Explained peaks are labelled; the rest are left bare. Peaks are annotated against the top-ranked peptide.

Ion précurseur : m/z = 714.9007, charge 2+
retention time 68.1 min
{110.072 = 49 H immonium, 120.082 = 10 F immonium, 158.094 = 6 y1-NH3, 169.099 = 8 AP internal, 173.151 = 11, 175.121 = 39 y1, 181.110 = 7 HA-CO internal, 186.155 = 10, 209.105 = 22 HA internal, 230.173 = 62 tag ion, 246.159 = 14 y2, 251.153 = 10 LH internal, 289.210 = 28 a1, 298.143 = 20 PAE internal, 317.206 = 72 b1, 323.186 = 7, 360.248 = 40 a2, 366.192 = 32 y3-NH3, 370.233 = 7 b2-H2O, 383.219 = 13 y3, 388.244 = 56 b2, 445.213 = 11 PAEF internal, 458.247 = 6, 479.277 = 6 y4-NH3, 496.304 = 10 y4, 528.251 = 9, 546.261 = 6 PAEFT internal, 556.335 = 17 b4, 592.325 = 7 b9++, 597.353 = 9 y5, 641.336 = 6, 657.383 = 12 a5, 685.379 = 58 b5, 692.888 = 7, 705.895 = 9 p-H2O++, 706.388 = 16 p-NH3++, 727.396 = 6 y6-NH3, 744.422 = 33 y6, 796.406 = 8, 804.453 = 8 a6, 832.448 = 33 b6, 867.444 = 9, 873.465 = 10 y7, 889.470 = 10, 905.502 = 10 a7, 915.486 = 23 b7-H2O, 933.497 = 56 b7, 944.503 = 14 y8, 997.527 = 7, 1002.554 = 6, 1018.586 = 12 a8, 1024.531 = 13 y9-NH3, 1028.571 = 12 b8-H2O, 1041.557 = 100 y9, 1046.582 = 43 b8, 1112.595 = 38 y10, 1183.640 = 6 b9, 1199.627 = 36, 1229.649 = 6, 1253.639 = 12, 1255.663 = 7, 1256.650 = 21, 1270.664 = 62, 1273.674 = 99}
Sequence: [+229.1629]-SAPAEFTLHAR (99%)
Modifications: a TMT 6/10/11-plex tag on the N-terminus
Monoisotopic mass: 1427.7724 Da
Error: +10.1 ppm
Explained intensity: 76%
Bonds covered: 10 of 10
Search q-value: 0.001
Protein's organism: Desulfitobacterium hafniense
Measured neutral mass: 1427.787 Da
Stretches of unproven order: none

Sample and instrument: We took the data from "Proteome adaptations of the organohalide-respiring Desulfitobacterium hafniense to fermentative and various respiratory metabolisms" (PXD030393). The sample analysed here came from Desulfitobacterium hafniense DCB-2. Protein cleavage by trypsin. Recorded with HCD fragmentation (instrument: Orbitrap Fusion Lumos).